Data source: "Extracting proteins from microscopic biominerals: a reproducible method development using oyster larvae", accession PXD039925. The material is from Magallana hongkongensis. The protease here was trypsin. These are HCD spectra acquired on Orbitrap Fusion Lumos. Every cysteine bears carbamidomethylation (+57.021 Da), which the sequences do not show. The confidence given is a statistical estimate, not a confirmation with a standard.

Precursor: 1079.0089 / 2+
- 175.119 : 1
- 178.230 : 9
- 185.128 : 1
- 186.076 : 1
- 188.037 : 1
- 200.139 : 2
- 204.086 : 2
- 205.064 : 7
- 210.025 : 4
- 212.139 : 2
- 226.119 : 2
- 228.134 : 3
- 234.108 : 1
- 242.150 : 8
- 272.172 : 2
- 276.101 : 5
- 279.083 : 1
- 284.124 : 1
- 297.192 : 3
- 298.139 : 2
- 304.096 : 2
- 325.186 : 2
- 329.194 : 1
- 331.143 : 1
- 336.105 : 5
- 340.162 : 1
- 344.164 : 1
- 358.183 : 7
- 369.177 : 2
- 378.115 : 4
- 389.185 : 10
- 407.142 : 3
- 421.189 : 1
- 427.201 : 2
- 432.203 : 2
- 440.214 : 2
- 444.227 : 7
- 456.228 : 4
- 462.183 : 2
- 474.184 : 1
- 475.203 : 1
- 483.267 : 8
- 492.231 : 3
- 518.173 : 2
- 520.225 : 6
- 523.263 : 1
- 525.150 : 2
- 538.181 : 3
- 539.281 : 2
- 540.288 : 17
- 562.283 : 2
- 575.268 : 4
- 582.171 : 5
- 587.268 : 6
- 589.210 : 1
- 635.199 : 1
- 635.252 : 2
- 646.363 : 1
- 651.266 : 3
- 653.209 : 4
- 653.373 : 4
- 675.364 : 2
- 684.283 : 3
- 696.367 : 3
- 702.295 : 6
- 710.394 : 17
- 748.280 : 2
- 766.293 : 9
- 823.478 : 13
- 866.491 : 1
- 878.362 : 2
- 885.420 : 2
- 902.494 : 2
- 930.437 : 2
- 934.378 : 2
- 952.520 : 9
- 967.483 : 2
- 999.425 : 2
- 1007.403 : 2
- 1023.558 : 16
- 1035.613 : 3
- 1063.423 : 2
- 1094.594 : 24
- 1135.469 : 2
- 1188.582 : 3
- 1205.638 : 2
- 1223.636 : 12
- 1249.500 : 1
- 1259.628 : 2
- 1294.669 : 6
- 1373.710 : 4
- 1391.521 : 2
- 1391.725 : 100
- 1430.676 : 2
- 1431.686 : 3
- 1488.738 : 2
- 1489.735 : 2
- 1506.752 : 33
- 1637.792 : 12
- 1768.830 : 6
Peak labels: 175.12 is y1+ | 185.13 is b2+ | 205.06 is internal GM[Oxidation] | 228.13 is internal GLG | 242.15 is b3+ | 272.17 is y2+ | 276.10 is internal AGM[Oxidation] | 279.08 is internal M[Oxidation]M | 284.12 is internal DPA | 298.14 is internal PAE | 325.19 is b4-CH4SO+ | 329.19 is y3+ | 336.11 is internal GM[Oxidation]M | 369.18 is internal PAEA | 378.12 is internal MMD | 389.19 is b4+ | 407.14 is internal AGM[Oxidation]M | 440.21 is internal PAEAA | 456.23 is b5-CH4SO+ | 483.27 is y5+ | 492.23 is a5+ | 520.23 is b5+ | 523.26 is y6-NH3+ | 525.15 is internal M[Oxidation]MMD | 540.29 is y6+ | 587.27 is b6-CH4SO+ | 651.27 is b6+ | 653.37 is y7+ | 696.37 is y15++ | 702.30 is b7-CH4SO+ | 710.39 is y8+ | 748.28 is b7-H2O+ | 766.29 is b7+ | 823.48 is y9+ | 934.38 is b9+ | 952.52 is y10+ | 999.43 is b10-CH4SO+ | 1023.56 is y11+ | 1063.42 is b10+ | 1094.59 is y12+ | 1223.64 is y13+ | 1294.67 is y14+ | 1373.71 is y15-H2O+ | 1391.73 is y15+ | 1488.74 is y16-H2O+ | 1489.74 is y16-NH3+ | 1506.75 is y16+ | 1637.79 is y17+ | 1768.83 is y18+
Interpretation: LAGM[Oxidation]MMDPAEAAELGLGPGGPR, probability 0.99
Modifications: oxidation on M4; Chemical formula: C90H149N25O30S3; Monoisotopic mass: 2156.0064 Da; Precursor mass error: -1.5 ppm; Explained intensity: 77%; Cleavages seen: 19 of 21; Source protein: Chitin-binding type-4 domain-containing protein (A0A8W8P0S3); Position in protein: 2646-2667; Neutral mass: 2156.003 Da